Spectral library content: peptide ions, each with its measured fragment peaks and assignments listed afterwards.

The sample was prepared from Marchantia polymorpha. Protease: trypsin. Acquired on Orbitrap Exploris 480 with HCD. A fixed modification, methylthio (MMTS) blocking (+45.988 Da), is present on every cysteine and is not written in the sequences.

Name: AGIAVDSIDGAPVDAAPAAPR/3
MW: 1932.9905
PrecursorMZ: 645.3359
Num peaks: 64
120.0806 9
129.0658 3 b2
129.1021 7
130.0860 3
131.0701 3
136.0754 7
141.1020 5 internal AP-CO
143.1177 5 internal GI-CO
147.1127 7
169.0969 9 internal AP
169.1334 19 internal PV-CO
171.1127 3 internal GI
175.1190 7 y1
185.0918 4
185.1284 3 internal IA
187.0712 4 internal DA
187.1440 3
197.1282 11 internal PV
199.1802 7
201.0870 4
201.1232 4 internal SI
227.1750 5
240.1342 4 internal AAP
242.1496 11 b3
244.1650 8
255.1448 10 y2-NH3
256.1525 22 y5++
272.1724 5 y2
285.1920 3 a4
286.1397 4 internal AVD
299.1714 3
312.1549 39 internal PVD
313.1868 11 b4
343.2084 5 y3
355.1612 3 internal DAAP
383.1918 10 internal APVD
384.2609 4 a5
412.2548 4 b5
414.2454 11 y4
454.2301 5 internal PVDAA
482.7622 6 y10++
494.2713 3 y5-NH3
511.2979 100 y5
559.2354 3
582.3345 17 y6
618.2835 3
653.3074 5
653.3730 21 y7
733.3123 4
768.3998 41 y8
817.4921 3
839.3925 3
842.4537 3
857.3989 4
867.4676 9 y9
899.4406 8 b10
952.4747 6 b11-H2O
964.5208 26 y10
970.4855 12 b11
991.5330 3
1061.5756 3
1062.5688 8
1092.5806 3 y12
1207.6084 4 y13
ID confidence: 99%

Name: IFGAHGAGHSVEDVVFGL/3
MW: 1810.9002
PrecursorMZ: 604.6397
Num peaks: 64
120.0805 58 F immonium
129.0545 5
129.1019 16
131.0700 9
132.1016 28 y1
133.0856 70
137.0594 5
143.1177 19
147.1125 5
155.0699 15
156.0764 5
159.0913 8
173.0804 6
175.0962 4
175.1186 10
177.1119 18
189.1228 29 y2
195.1224 7
199.0962 5
199.1801 15
205.0967 13 internal FG
217.1064 5
227.1750 10
233.1648 7 a2
239.1481 5
243.1217 6
244.0926 4
276.1545 6
287.1480 5
318.1808 4 b3
327.2008 4
331.1750 4
336.1909 6 y3
356.2179 6
424.7115 6 b9++
459.2225 5 b10-H2O++
468.2270 14 b10++
476.2336 4
508.7564 7 b11-H2O++
509.7206 4
516.1981 7
516.7247 4
517.7620 7 b11++
539.2416 8
545.2580 4
560.2221 4
560.7491 7
563.2650 16
582.2822 9 b12++
583.2547 13
630.7908 8 b13-H2O++
632.7871 5
639.7950 100 b13++
668.4346 7
675.3301 12
676.3488 8
689.3307 18 b14++
781.5184 10
787.3806 6
919.4373 9
981.5278 6
1018.4329 6
1185.6283 5
1278.5872 5 b13
ID confidence: 99%